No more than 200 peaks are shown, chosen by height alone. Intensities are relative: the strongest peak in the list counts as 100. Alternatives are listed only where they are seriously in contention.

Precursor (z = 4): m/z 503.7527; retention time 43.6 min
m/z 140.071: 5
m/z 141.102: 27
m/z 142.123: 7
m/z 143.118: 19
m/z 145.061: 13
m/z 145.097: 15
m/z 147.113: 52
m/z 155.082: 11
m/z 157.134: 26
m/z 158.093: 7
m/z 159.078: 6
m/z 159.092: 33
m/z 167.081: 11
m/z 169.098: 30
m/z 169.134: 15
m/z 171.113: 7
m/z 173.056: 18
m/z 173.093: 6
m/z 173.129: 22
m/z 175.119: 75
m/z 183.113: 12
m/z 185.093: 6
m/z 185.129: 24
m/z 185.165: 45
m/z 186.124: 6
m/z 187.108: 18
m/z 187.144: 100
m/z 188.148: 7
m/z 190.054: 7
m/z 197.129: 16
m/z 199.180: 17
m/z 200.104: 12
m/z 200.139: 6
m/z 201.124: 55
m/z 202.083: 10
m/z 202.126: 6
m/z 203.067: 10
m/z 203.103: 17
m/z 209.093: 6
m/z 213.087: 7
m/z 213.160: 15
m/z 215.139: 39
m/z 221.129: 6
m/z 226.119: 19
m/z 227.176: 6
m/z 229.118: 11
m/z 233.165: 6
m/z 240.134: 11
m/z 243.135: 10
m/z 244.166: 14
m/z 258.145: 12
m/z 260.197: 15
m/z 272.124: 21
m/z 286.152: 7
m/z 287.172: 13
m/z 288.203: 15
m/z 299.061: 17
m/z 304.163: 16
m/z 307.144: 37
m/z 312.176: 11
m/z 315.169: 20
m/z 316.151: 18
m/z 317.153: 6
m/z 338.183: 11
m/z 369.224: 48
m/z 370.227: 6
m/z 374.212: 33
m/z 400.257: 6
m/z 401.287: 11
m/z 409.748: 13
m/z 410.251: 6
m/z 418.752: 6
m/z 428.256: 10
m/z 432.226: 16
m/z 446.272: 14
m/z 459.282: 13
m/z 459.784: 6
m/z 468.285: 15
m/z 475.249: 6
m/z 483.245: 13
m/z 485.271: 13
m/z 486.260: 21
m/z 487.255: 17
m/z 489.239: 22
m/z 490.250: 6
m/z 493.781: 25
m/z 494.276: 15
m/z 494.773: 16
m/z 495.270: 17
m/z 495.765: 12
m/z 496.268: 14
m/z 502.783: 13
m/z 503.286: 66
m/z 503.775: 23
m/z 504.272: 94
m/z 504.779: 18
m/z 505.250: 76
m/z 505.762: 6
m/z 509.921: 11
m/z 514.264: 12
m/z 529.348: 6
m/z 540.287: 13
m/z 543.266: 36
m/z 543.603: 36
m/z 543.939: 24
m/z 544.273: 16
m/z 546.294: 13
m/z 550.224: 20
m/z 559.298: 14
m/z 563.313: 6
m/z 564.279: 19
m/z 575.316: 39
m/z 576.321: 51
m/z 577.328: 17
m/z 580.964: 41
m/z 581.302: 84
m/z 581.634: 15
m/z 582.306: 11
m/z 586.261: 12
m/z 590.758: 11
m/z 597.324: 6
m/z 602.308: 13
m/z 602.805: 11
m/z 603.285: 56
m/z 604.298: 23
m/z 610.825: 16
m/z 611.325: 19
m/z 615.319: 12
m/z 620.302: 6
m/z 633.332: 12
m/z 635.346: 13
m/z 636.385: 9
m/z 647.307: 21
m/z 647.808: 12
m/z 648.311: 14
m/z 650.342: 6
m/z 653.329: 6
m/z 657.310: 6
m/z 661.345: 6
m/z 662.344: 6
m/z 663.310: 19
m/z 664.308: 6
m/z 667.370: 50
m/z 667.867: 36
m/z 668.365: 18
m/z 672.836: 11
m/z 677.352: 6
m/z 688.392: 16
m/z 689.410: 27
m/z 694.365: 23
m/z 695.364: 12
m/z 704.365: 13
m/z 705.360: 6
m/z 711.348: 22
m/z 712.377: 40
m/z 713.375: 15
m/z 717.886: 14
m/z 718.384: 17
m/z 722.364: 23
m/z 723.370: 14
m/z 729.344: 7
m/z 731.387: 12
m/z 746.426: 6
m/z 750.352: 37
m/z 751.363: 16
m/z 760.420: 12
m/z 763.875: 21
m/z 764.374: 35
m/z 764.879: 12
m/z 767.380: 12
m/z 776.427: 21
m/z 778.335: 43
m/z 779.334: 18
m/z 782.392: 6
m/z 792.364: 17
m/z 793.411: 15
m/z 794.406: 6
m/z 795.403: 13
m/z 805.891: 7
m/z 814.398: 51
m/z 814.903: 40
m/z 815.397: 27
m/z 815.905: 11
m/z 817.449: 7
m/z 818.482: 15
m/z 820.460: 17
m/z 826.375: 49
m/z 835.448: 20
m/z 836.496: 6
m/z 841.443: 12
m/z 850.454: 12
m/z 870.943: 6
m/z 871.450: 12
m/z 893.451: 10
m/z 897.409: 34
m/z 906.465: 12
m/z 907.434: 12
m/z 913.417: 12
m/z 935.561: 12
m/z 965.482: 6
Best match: GDVLTGRPFYKDINEC[+57.0215]K
ID confidence: high
Other possibilities: nothing close
Modifications: carbamidomethylation on C16
Explained intensity: 19%
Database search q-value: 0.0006
Protein: Fibrillin-2 (FBN2, P35556)
Position in protein: 1062-1078
Neutral mass: 2010.982 Da
Labelled peaks: 145.061 = a2; 147.113 = y1; 173.056 = b2; 272.124 = b3; 307.144 = y2; 486.260 = b5; 543.266 = y13^3; 543.603 = y13^3 isotope; 543.939 = y13^3 2nd isotope; 544.273 = y13^3 3rd isotope; 550.224 = y4; 580.964 = y14^3; 581.302 = y14^3 isotope; 581.634 = y14^3 2nd isotope; 657.310 = y10^2; 663.310 = y5; 664.308 = y5 isotope; 763.875 = y12^2; 764.374 = y12^2 isotope; 764.879 = y12^2 2nd isotope; 778.335 = y6; 779.334 = y6 isotope; 805.891 = y13-17^2; 814.398 = y13^2; 814.903 = y13^2 isotope; 870.943 = y14^2; 871.450 = y14^2 isotope

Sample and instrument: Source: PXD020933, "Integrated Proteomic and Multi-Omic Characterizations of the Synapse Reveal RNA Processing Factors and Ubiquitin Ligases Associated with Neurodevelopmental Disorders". Organisms in this study: Homo sapiens and Mus musculus. Sample conditions: strain: hiPSC-derived induced neurons; material: induced neurons; time: 3 weeks; extract: postsynaptic density fraction. The peptides result from digestion with trypsin. Instrument used: Q Exactive. Fragmentation used: HCD.